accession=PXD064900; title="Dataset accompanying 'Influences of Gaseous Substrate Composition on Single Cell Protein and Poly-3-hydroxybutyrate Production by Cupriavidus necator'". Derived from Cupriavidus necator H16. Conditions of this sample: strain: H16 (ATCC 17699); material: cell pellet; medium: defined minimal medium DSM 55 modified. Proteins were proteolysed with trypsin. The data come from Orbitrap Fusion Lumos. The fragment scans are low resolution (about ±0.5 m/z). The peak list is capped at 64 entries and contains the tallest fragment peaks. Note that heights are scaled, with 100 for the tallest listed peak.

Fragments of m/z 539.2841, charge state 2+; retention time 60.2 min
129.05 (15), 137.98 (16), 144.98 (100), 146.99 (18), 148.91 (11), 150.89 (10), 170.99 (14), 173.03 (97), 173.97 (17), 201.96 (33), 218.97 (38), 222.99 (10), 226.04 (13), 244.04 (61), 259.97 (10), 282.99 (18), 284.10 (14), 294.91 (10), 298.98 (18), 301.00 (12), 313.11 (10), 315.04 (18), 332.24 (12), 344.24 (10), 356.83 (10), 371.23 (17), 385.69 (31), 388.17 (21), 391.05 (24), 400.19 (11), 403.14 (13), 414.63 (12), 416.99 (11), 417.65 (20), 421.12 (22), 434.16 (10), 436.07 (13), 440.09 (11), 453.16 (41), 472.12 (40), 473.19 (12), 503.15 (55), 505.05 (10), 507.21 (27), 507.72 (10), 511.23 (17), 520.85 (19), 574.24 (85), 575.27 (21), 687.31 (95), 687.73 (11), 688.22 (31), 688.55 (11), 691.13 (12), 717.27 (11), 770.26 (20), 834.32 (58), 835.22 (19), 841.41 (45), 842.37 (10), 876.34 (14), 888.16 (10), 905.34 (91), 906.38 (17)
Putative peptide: TAAM(+15.99)LADQLK (confidence 0.99)
Elemental formula: C45H80N12O16S; Calculated monoisotopic mass: 1076.5536 Da; Bonds covered: 8 of 9
Peak labels:
mz,ion
146.99,y1
259.97,y2
388.17,y3
503.15,y4
574.24,y5
687.31,y6
344.24,y6²⁺
834.32,y7
417.65,y7²⁺
905.34,y8
453.16,y8²⁺
173.03,b2
244.04,b3
391.05,b4
129.05,y1-H2O
226.04,b3-H2O
144.98,a2
835.22,y7 iso1
906.38,y8 iso1